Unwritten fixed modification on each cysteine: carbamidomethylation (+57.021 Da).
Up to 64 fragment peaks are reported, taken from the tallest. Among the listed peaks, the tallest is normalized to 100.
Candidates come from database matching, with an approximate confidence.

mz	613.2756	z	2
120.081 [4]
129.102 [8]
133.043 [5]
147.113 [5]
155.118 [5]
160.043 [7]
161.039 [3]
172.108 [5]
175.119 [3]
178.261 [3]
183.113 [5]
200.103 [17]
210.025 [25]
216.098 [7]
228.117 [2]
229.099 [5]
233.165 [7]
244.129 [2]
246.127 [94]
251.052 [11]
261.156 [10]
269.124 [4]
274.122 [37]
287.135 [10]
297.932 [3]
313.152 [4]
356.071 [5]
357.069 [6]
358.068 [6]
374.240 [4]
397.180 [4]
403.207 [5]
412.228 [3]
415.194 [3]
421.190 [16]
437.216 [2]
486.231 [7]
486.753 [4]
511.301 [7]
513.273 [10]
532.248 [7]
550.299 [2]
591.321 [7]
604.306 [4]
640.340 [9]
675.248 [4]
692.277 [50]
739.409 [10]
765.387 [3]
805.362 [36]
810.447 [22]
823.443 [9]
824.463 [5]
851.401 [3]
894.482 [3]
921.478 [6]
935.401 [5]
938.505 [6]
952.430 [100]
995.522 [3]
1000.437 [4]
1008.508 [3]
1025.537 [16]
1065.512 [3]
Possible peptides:
  CIFICENNR (confidence 99%)
Monoisotopic mass: 1224.5380 Da | Mass error: -1.1 ppm | Intensity explained: 53% | Bond coverage: 7 of 8 | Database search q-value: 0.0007 | Protein match: Pyruvate dehydrogenase E1 component subunit alpha, somatic form, mitochondrial (Pdha1, P35486) | Residues: 218-226 | Species: Mus musculus | Cleavage: one end was not made by the enzyme | Order taken from the database: none
Marked peaks: 175.119 [y_1]; 403.207 [y_3]; 532.248 [y_4]; 692.277 [y_5]; 805.362 [y_6]; 952.430 [y_7]; 1065.512 [y_8]; 274.122 [b_2]; 421.190 [b_3]; 675.248 [y_5-NH3]; 935.401 [y_7-NH3]; 133.043 [a_1]; 246.127 [a_2]; 120.081 [F immonium]

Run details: This sample is of Mus musculus origin. Experimental condition: material: kidney; time: adult; extract: 80S ribosome (monosome) proteins. The protease used was trypsin. Data were collected with HCD fragmentation on Orbitrap Fusion Lumos.